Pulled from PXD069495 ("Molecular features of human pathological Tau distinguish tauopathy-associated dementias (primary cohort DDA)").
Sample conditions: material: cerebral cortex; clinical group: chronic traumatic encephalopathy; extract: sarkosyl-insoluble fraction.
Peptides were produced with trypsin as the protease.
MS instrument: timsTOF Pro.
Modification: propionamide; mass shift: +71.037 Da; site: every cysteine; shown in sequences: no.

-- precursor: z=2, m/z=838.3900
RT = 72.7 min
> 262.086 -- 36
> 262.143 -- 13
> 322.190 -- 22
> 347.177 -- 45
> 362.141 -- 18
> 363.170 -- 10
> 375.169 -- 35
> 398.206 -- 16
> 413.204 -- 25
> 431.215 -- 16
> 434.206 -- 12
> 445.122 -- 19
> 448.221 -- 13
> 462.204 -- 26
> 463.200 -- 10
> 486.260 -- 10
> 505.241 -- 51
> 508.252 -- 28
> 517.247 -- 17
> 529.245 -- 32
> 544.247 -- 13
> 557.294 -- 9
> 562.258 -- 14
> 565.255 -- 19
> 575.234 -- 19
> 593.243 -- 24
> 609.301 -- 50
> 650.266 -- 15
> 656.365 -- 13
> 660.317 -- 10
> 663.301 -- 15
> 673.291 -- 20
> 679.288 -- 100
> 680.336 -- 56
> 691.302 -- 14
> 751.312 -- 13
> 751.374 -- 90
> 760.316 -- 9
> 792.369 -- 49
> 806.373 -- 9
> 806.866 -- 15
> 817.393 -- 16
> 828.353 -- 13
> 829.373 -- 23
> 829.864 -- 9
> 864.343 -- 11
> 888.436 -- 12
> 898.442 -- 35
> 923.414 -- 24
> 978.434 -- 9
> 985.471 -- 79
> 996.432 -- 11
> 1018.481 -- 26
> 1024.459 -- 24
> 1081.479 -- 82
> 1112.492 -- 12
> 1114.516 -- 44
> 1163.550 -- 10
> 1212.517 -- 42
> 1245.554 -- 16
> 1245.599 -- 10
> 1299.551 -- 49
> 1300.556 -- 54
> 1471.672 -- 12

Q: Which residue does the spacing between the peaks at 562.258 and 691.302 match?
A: The step is 129.044; glutamate (E) has residue mass 129.043 and matches it.

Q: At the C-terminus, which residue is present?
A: Arginine (R).

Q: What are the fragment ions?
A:
m/z 322.19: y2 +FR
m/z 508.25: y4 +AD
m/z 609.30: y5 +T
m/z 680.34: y6 +A
m/z 751.37: y7 +A
m/z 898.44: y8 +F
m/z 985.47: y9 +S
m/z 1114.52: y10 +E
m/z 1245.55: y11 +M
m/z 431.22: b4
m/z 562.26: b5 +M
m/z 691.30: b6 +E
m/z 996.43: b9 +SFA
m/z 663.30: y6-NH3
m/z 679.29: y12-NH3(2+)
m/z 413.20: b4-H2O
m/z 544.25: b5-H2O
m/z 673.29: b6-H2O
m/z 760.32: b7-H2O
m/z 978.43: b9-H2O
m/z 829.37: p-H2O(2+)
m/z 829.86: p-NH3(2+)
m/z 362.14: TEM internal

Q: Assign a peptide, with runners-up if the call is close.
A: SITEMESFAATADFR
Match confidence: firm, 99%
Alternative assignments: n/a

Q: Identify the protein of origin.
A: Ras-related protein Ral-A (RALA, P11233), residues 94 to 108.

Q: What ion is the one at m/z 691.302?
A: m/z 691.302 represents b6, namely the first 6 residues (SITEME), charge 1+.